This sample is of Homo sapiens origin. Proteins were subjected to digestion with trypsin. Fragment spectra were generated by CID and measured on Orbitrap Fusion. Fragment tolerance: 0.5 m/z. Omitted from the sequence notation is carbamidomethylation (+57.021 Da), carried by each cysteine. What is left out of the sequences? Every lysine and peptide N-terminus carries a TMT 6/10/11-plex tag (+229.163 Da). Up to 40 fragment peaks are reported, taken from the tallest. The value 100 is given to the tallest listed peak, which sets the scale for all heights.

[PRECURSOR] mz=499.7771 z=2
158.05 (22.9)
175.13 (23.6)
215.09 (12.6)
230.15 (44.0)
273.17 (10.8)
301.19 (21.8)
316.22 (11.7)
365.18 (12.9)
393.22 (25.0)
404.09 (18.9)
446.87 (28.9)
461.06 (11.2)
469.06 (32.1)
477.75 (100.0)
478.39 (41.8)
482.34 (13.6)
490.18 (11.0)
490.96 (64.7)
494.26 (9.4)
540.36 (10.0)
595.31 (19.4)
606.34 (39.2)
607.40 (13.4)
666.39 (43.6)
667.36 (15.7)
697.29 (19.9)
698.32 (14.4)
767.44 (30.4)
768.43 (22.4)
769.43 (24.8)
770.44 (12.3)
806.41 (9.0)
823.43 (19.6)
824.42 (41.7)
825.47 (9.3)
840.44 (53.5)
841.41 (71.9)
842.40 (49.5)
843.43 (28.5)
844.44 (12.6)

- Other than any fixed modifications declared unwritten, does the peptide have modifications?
  No, none.

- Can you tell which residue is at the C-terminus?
  R, arginine.

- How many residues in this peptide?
  7 residues.

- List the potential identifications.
  - YTTATGR (0.99)

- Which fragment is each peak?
  175.13 -> y1; 404.09 -> y4; 606.34 -> y6; 393.22 -> b1; 494.26 -> b2; 595.31 -> b3; 666.39 -> b4; 767.44 -> b5; 824.42 -> b6; 158.05 -> y1-NH3; 215.09 -> y2-NH3; 316.22 -> y3-NH3; 806.41 -> b6-H2O; 365.18 -> a1; 490.96 -> p-H2O++; 607.40 -> y6 isotope; 667.36 -> b4 isotope; 825.47 -> b6 isotope